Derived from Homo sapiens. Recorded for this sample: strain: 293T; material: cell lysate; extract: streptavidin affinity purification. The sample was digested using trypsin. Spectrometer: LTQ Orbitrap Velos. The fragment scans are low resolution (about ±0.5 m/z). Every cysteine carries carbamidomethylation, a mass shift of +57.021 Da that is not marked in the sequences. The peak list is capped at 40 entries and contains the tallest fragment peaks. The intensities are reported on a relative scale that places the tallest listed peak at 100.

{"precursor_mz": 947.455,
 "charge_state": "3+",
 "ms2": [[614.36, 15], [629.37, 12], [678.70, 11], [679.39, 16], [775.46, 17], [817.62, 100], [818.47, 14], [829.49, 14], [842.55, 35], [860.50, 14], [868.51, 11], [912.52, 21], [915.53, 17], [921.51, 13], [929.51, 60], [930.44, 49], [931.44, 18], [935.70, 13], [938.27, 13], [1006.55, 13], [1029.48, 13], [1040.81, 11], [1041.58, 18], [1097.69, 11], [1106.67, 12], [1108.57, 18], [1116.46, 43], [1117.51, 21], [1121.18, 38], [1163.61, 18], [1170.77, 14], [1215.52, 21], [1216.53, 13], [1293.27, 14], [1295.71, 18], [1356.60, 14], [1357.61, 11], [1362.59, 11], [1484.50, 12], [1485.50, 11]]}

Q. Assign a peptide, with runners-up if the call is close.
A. SYSYVCGISSK[+8.0142]DEPDWESLIFLAR[+10.0083]
Probability: 0.99

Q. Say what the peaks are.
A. b7 = 817.62; y19^2+ = 1121.18; y15^2+ or b8-H2O = 912.52; y22^2+ = 1295.71; y7 = 829.49; y20^2+ = 1170.77; y11 = 1356.60; b22^2+ = 1293.27; b7 13C = 818.47; b17^2+ = 1006.55; b19^2+ = 1106.67; y5 = 629.37; b13 = 1484.50; b13 13C = 1485.50; b12^2+ or y11^2+ = 678.70; y11 13C = 1357.61; b19-H2O^2+ = 1097.69

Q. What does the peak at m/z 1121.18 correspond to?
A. m/z 1121.18 is due to y19^2+, that is, the last 19 residues (CGISSKDEPDWESLIFLAR), charge 2+.

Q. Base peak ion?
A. The peak at m/z 817.62 comes from b7, that is, the first 7 residues (SYSYVCG), charge 1+.

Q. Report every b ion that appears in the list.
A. b7, b13, b17, b19 and b22.

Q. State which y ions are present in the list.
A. y5, y7, y11, y19, y20 and y22.